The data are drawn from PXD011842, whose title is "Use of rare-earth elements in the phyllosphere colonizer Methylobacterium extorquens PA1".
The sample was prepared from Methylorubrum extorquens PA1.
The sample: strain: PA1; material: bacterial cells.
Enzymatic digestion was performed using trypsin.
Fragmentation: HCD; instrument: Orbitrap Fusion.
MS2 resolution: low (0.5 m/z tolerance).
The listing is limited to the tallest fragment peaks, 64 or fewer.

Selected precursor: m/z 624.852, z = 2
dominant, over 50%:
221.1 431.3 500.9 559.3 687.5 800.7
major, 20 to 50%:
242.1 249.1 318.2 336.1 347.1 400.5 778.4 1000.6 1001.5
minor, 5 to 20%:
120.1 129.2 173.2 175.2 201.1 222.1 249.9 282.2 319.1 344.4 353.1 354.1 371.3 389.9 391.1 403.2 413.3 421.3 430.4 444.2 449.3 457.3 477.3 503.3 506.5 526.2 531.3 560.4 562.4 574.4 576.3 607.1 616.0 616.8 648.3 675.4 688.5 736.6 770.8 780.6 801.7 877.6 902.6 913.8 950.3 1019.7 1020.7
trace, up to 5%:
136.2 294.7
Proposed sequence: TFSILKPDATR (confidence 99%)
Formula: C56H93N15O17
Bonds covered: 8 of 10
Taxon: Methylorubrum extorquens
Peak labels:
  175.2 y1
  347.1 y3
  559.3 y5
  687.5 y6
  344.4 y6^2
  800.7 y7
  913.8 y8
  457.3 y8^2
  1000.6 y9
  500.9 y9^2
  574.4 y10^2
  249.1 b2
  336.1 b3
  449.3 b4
  562.4 b5
  902.6 b8
  444.2 y4-18
  318.2 b3-18
  431.3 b4-18
  221.1 a2
  421.3 a4
  616.0 prec-18^2
  120.1 immonium F
  560.4 y5 iso1
  688.5 y6 iso1
  801.7 y7 iso1
  1001.5 y9 iso1